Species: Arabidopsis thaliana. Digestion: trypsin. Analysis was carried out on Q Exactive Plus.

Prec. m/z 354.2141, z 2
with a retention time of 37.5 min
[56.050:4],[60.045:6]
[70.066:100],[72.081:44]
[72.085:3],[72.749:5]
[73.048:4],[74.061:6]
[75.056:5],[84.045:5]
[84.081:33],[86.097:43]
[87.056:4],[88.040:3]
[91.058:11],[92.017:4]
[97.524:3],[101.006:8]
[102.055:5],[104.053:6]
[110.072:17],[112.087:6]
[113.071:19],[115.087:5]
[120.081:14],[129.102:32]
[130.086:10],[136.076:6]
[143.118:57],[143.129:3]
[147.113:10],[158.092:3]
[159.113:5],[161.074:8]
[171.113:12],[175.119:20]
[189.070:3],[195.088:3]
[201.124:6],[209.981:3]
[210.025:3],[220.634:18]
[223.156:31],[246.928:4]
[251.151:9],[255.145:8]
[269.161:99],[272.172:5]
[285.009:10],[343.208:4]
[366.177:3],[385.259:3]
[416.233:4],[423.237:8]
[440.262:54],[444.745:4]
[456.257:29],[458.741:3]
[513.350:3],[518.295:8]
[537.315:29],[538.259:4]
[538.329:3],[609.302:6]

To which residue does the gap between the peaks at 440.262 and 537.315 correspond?
Gap of 97.053 observed, consistent with residue mass 97.053 for proline (P).

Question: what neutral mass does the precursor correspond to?
706.414 Da = 2 × (m/z − 1.00728).

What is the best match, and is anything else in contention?
GIPPAPR, near certain

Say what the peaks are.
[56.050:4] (?),[60.045:6] (?)
[70.066:100] (immonium P),[72.081:44] (?)
[72.085:3] (?),[72.749:5] (?)
[73.048:4] (?),[74.061:6] (?)
[75.056:5] (?),[84.045:5] (?)
[84.081:33] (?),[86.097:43] (immonium L/I)
[87.056:4] (?),[88.040:3] (?)
[91.058:11] (?),[92.017:4] (?)
[97.524:3] (?),[101.006:8] (?)
[102.055:5] (?),[104.053:6] (?)
[110.072:17] (?),[112.087:6] (immonium R-NH3)
[113.071:19] (?),[115.087:5] (?)
[120.081:14] (?),[129.102:32] (?)
[130.086:10] (?),[136.076:6] (?)
[143.118:57] (a2),[143.129:3] (?)
[147.113:10] (?),[158.092:3] (y1-NH3)
[159.113:5] (?),[161.074:8] (?)
[171.113:12] (b2),[175.119:20] (y1)
[189.070:3] (?),[195.088:3] (?)
[201.124:6] (?),[209.981:3] (?)
[210.025:3] (?),[220.634:18] (y4^2)
[223.156:31] (?),[246.928:4] (?)
[251.151:9] (?),[255.145:8] (y2-NH3)
[269.161:99] (y5^2),[272.172:5] (y2)
[285.009:10] (?),[343.208:4] (y3)
[366.177:3] (?),[385.259:3] (?)
[416.233:4] (?),[423.237:8] (y4-NH3)
[440.262:54] (y4),[444.745:4] (?)
[456.257:29] (?),[458.741:3] (?)
[513.350:3] (?),[518.295:8] (?)
[537.315:29] (y5),[538.259:4] (?)
[538.329:3] (?),[609.302:6] (?)

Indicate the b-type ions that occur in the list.
b2.

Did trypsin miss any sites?
Zero.

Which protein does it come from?
Heat shock 70 kDa protein 3 (HSP70-3, O65719), residues 469 to 475; it is shared, with other genes numbering 20.